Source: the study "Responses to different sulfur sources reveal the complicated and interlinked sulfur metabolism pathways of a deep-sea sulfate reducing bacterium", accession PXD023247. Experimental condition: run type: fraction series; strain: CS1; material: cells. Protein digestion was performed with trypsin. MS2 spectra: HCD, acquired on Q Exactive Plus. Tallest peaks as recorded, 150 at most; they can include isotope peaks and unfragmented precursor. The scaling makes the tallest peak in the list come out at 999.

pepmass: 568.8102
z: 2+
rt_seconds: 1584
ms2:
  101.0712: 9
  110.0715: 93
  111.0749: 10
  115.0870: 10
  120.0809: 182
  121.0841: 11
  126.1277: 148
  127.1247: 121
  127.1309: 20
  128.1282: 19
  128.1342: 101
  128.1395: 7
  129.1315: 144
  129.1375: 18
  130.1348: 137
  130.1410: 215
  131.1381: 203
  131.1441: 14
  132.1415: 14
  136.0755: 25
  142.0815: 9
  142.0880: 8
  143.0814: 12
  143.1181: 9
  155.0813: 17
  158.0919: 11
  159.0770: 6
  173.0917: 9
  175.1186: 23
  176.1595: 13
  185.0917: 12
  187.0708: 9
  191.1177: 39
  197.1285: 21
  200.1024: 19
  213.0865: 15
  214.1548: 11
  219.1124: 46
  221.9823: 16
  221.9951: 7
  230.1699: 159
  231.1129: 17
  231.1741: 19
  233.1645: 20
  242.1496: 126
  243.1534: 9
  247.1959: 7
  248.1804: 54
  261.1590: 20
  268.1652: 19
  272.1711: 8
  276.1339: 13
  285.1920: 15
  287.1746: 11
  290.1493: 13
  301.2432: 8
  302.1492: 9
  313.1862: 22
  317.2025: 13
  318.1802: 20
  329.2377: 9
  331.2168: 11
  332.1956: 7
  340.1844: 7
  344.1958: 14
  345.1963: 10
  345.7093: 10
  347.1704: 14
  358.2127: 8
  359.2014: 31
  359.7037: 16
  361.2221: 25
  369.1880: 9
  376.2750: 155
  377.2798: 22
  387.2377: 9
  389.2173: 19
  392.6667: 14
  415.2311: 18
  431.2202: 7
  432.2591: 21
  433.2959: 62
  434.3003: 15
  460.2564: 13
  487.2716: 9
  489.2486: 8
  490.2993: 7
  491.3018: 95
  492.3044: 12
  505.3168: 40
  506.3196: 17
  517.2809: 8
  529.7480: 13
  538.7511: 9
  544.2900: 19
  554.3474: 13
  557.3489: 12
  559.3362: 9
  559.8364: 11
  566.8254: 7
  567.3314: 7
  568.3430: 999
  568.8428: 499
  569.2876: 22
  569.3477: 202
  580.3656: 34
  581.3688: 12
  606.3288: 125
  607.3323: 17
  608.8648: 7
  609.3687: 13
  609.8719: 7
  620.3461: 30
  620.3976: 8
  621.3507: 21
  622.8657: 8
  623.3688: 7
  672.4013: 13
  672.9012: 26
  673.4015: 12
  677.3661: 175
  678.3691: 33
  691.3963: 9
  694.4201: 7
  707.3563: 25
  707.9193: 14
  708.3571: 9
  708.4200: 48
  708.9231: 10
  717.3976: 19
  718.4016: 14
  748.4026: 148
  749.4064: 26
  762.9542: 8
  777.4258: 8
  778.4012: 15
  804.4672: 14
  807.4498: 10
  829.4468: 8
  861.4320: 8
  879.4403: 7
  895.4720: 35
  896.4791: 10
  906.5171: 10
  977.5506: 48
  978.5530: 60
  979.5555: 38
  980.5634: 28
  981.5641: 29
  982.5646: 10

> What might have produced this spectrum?
AGLFAADDK(tmt)
Confidence in the match: 99%

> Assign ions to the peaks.
a2: 101.07
immonium F: 120.08
immonium F+i: 121.08
tag reporter: 126.13
tag reporter: 127.12
tag reporter: 127.13
tag reporter: 128.13
tag reporter: 128.13
tag reporter: 128.14
tag reporter: 129.13
tag reporter: 129.14
tag reporter: 130.13
tag reporter: 130.14
tag reporter: 131.14
tag reporter: 131.14
tag reporter+i: 132.14
a3: 214.15
intact tag: 230.17
intact tag+i: 231.17
b3: 242.15
b3+i: 243.15
int(FAA): 290.15
int(GLF): 318.18
int(LFA): 332.20
a4: 361.22
y1: 376.28
y1+i: 377.28
b4: 389.22
a5: 432.26
b5: 460.26
y2: 491.30
y2+i: 492.30
y3: 606.33
y3+i: 607.33
y4: 677.37
y4+i: 678.37
y5: 748.40
y5+i: 749.41
y6: 895.47
y6+i: 896.48

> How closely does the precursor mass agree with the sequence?
Compared with the calculated m/z (568.8111), the error amounts to -1.6 ppm.

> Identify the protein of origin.
3-isopropylmalate dehydratase large subunit (leuC, A0A6P1ZH56), residues 225 to 233.

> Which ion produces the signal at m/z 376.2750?
Ion y1 is the peak at m/z 376.2750: the last residue (K), charge 1+.

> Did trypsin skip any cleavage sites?
No missed sites.